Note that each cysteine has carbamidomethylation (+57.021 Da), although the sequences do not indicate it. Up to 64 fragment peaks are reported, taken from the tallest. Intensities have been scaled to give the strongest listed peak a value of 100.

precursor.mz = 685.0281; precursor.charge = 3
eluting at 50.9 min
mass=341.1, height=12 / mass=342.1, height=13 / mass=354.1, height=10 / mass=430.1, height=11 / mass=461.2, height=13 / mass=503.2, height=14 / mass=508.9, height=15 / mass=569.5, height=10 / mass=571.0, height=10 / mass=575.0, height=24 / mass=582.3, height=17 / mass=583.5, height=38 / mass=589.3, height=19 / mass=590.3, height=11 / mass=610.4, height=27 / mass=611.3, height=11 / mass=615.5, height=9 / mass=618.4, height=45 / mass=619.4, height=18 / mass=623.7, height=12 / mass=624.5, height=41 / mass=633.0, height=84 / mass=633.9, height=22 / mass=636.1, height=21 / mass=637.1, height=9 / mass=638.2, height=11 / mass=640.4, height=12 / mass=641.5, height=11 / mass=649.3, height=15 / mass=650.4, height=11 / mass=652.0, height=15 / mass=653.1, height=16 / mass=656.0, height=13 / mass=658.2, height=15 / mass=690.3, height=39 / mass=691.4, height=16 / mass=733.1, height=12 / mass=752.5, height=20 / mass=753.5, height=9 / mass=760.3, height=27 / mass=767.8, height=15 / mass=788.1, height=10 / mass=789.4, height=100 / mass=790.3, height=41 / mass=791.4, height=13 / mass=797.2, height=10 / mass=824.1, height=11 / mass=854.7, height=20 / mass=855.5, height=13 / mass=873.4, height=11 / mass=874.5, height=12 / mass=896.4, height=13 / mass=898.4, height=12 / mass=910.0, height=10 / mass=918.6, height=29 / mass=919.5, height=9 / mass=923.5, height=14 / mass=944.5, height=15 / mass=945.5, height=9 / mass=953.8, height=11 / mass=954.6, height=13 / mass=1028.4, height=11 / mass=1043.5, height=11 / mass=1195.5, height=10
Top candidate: TFPHLEVVAGNVVTQDQAK, 99%
Modified residues: none
Bond coverage: 8 of 18
From protein: Inosine-5'-monophosphate dehydrogenase (TCDM_09871, V5BDG8)
Position in protein: 287-305
Organism: Trypanosoma cruzi
Order not shown by the fragments: T1-V7, A9-N11, D16-Q17, A18-K19
Fragment annotation: 789.4: y7; 633.0: b12²⁺; 790.3: y7 M+1; 690.3: y6; 583.5: b11²⁺; 918.6: b17²⁺; 854.7: y16²⁺ or b16²⁺; 589.3: y5; 691.4: y6 M+1; 923.5: b8; 461.2: y4; 733.1: b14²⁺; 797.2: b15²⁺; 615.5: y12²⁺

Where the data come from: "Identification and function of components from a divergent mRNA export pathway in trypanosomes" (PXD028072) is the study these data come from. Organism: Trypanosoma cruzi Dm28c. Conditions of this sample: strain: Dm28c; treatment: pull-down bait TcSub2. Protein cleavage by trypsin. The spectra were recorded on LTQ Orbitrap XL ETD. Fragment tolerance: 0.5 m/z.